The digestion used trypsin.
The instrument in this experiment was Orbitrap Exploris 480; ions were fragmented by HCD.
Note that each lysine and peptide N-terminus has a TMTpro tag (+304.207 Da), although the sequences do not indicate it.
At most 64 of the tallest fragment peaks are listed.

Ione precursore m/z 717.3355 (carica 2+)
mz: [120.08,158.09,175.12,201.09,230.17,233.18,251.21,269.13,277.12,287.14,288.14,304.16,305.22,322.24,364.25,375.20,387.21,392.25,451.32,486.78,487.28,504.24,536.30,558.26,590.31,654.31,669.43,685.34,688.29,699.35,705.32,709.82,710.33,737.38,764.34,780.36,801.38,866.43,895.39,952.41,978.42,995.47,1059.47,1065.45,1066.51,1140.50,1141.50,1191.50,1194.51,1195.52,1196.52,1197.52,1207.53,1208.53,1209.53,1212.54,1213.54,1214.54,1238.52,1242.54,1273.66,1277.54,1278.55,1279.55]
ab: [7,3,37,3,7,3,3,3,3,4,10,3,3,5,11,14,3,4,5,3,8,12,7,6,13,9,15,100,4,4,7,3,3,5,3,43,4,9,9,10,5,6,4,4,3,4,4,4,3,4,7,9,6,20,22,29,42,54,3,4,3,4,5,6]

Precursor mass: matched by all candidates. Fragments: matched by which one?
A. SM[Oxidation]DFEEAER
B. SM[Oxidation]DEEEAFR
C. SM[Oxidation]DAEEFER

Answer: A
Tally of matched b and y ions: 10 for A, 5 for B and 6 for C.

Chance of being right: 99%
Ion assignments: {"120.08": "imm F", "158.09": "y1-NH3", "175.12": "y1", "287.14": "y2-NH3", "304.16": "y2", "305.22": "intact tag", "364.25": "a1", "375.20": "y3", "392.25": "b1", "504.24": "y4", "590.31": "b3-CH4SO", "654.31": "b3", "685.34": "precursor-CH4SO++", "737.38": "b4-CH4SO", "780.36": "y6", "801.38": "b4", "866.43": "b5-CH4SO", "895.39": "y7", "978.42": "y8-CH4SO", "995.47": "b6-CH4SO", "1059.47": "b6", "1066.51": "b7-CH4SO"}